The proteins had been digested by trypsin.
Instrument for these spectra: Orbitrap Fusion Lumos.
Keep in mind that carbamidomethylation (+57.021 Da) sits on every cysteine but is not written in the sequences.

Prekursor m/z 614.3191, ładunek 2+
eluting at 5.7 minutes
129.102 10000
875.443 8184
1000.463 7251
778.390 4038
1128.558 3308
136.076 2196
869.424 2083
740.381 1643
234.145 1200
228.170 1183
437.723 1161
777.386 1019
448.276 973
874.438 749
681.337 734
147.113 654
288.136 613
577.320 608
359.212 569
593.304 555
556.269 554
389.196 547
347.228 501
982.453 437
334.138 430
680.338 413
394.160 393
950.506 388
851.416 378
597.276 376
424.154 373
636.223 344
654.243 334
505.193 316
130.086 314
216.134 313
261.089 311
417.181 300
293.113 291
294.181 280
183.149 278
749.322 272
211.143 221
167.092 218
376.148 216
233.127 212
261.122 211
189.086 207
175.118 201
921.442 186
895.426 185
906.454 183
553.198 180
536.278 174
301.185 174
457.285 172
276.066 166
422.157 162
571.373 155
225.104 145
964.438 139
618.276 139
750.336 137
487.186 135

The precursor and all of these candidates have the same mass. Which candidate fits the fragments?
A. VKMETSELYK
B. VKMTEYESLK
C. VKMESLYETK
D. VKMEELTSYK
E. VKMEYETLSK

E, VKMEYETLSK. Matching b and y ions: 7 for A, 7 for B, 7 for C, 7 for D and 11 for E.

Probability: 99%
Peak assignments:
y1-H2O: 129.10
y1-NH3: 130.09
immonium Y: 136.08
y1: 147.11
b2-NH3: 211.14
y2-H2O: 216.13
b2: 228.17
y2: 234.15
internal ME: 261.09
internal EY: 293.11
y3: 347.23
b3: 359.21
internal YET-H2O: 376.15
internal YET: 394.16
internal EYE: 422.16
internal MEY: 424.15
y4: 448.28
internal MEYE: 553.20
y9-NH3²⁺: 556.27
y5: 577.32
y6: 740.38
y7-H2O: 851.42
y7: 869.42
y8-H2O: 982.45
y8: 1000.46
y9: 1128.56
Another precursor seems to contribute: STYPPSGPTYR (2+), giving y1 175.12, b2 189.09, y4 536.28, y5 593.30, y6 680.34, y7 777.39, y8 874.44